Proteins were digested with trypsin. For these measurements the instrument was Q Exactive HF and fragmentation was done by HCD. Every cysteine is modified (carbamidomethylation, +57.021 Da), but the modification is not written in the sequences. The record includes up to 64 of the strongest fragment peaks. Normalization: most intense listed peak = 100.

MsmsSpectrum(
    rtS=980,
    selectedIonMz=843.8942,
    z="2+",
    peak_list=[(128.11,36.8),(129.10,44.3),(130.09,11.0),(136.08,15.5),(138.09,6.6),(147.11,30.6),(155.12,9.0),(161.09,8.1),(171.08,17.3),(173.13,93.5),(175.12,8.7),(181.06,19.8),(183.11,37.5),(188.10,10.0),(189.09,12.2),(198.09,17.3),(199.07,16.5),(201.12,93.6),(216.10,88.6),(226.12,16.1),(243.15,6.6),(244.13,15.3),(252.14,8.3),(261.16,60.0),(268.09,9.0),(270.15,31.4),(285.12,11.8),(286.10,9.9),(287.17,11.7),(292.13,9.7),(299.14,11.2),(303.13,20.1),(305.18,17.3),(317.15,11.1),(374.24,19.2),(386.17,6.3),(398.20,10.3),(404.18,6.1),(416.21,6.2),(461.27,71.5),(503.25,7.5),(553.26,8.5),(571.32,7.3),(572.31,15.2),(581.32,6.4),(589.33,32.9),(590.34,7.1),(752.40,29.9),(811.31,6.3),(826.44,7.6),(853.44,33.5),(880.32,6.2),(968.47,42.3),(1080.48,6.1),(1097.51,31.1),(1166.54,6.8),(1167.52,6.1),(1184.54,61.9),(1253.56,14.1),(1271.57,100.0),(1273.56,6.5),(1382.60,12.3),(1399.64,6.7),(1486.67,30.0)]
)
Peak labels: 147.11 y1+; 261.16 y2+; 374.24 y3+; 461.27 y4+; 589.33 y5+; 752.40 y6+; 853.44 y7+; 968.47 y8+; 1097.51 y9+; 1184.54 y10+; 1271.57 y11+; 1399.64 y12+; 1486.67 y13+; 201.12 b2+; 416.21 b4+; 503.25 b5+; 129.10 y1-H2O+; 130.09 y1-NH3+; 243.15 y2-H2O+; 244.13 y2-NH3+; 571.32 y5-H2O+; 572.31 y5-NH3+; 1080.48 y9-NH3+; 1166.54 y10-H2O+; 1167.52 y10-NH3+; 1253.56 y11-H2O+; 1382.60 y12-NH3+; 183.11 b2-H2O+; 270.15 b3-H2O+; 398.20 b4-H2O+; 173.13 a2+; 161.09 internal TS-CO; 171.08 internal TS-H2O; 188.10 internal SQ-CO; 189.09 internal TS; 198.09 internal SQ-H2O; 216.10 internal SQ; 285.12 internal SQS-H2O; 292.13 internal YQ; 299.14 internal TSQ-H2O; 303.13 internal SQS; 317.15 internal TSQ; 404.18 internal TSQS; 136.08 Imm-Y
Call: VTSQSSEDTYQSLNK
Posterior probability: 0.99
Mods: none
Chemical formula: C69H111N19O30
Error: -0.3 ppm
Matched intensity: 84%
Bonds covered: 13 of 14
Order not shown by the fragments: V1-T2